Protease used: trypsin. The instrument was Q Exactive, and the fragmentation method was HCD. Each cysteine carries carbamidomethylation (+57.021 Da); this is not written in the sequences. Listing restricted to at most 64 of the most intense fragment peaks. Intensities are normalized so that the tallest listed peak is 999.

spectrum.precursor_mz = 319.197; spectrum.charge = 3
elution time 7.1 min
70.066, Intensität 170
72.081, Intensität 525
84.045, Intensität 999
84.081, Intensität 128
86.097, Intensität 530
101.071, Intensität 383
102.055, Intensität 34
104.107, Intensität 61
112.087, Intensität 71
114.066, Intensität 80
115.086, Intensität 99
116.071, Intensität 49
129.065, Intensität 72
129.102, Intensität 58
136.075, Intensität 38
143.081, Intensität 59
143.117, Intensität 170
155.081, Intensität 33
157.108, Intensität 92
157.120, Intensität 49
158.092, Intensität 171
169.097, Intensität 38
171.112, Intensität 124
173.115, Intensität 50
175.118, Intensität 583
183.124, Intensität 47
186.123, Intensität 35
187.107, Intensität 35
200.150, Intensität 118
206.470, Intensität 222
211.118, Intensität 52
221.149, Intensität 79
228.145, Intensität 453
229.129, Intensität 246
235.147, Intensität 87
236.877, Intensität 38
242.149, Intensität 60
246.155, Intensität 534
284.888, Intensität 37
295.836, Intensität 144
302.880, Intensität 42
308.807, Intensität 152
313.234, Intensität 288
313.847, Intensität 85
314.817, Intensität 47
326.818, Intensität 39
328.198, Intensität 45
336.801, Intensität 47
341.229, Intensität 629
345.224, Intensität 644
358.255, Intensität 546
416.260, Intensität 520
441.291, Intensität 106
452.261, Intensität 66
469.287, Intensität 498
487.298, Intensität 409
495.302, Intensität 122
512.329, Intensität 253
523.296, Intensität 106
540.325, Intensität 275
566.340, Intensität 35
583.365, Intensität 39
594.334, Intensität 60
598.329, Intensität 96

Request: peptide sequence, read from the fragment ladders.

The precursor's neutral mass is 954.569 Da, given m/z 319.197 and charge 3+.

Here is the y series, read from the C-terminus and starting from water plus a proton (19.018):
y1 175.118: +156.100 = R
y2 246.155: +71.037 = A
y3 345.224: +99.069 = V
y4 416.260: +71.036 = A
y5 487.298: +71.038 = A
From the final y ion to the whole peptide (MH+): 468.28 = a gap (residues unknown)

b-ion ladder, read starting at the N-terminus, from a single proton (1.007):
b2 228.145: +227.138 = a gap (could be A + R, or L/I + N, or Q + V, in either order)
b3 341.229: +113.084 = L/I
b4 469.287: +128.058 = Q
b5 540.325: +71.038 = A

That gives <gap 227.138>LQAAVAR; these steps do not settle the rest. I and L are not distinguished.

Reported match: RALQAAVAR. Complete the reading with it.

The gap of 227.138 is RA, calculated 227.138.
Calculated mass 954.572 Da; observed 954.569 Da.

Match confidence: 99%
Fragment annotation:
Imm-V 72.081
Imm-Q-NH3 84.045
Imm-L/I 86.097
Imm-Q 101.071
Imm-R-NH3 112.087
int(AA-CO) 115.086
int(AA) 143.081
int(AV-CO) 143.117
y1-H2O 157.108
y1-NH3 158.092
int(AV) 171.112
y3²⁺ 173.115
y1 175.118
a2 200.150
b2-NH3 211.118
b2 228.145
y2-NH3 229.129
b4²⁺ 235.147
int(LQ) 242.149
y2 246.155
a3 313.234
y3-NH3 328.198
b3 341.229
y3 345.224
y4 416.260
a4 441.291
b4-NH3 452.261
b4 469.287
y5 487.298
a5 512.329
b5-NH3 523.296
b5 540.325
b6-NH3 594.334
y6-NH3 598.329